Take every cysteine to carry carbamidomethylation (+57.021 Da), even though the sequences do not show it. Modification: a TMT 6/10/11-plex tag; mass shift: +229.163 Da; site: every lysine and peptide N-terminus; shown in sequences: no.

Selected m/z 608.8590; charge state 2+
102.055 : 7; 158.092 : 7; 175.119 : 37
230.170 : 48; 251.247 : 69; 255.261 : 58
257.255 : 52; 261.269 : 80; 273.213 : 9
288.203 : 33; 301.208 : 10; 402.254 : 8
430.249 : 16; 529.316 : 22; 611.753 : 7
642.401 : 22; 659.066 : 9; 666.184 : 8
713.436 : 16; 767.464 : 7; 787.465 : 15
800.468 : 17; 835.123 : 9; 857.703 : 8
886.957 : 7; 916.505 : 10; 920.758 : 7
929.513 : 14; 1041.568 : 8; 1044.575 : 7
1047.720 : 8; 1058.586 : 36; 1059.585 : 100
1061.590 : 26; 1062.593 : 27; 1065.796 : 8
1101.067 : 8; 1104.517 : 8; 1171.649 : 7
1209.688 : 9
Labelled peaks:
y_1 +R	175.12
y_2 +I	288.20
y_7	787.47
y_8 +E	916.51
b_1 +A	301.21
b_2 +E	430.25
b_3 +V	529.32
b_4 +L	642.40
b_5 +A	713.44
b_6 +S	800.47
b_7 +E	929.51
y_1-NH3	158.09
a_1	273.21
a_2	402.25
imm. E	102.06
tag ion	230.17
Candidates, best first:
* AEVLASEIR | 0.99
PTMs: only the fixed ones
Precursor mass error: +0.7 ppm
Intensity explained: 34%
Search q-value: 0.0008
Source protein: Intraflagellar transport protein 74 (MGAL_10B066030, A0A8B6GD36)
Protein positions: 131-139
Observed mass: 1215.703 Da
Order not shown by the fragments: none

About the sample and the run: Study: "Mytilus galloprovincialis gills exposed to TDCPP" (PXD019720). Sample species: Mytilus galloprovincialis. The sample: run type: fraction series; material: gills; mixed conditions: control, solvent control (acetone) and TDCPP 10 µg/L at 7 and 28 days; extract: high pH reversed-phase peptide fraction; fraction: fraction 3. Protease for the digest: trypsin. For these measurements the instrument was LTQ Orbitrap Elite.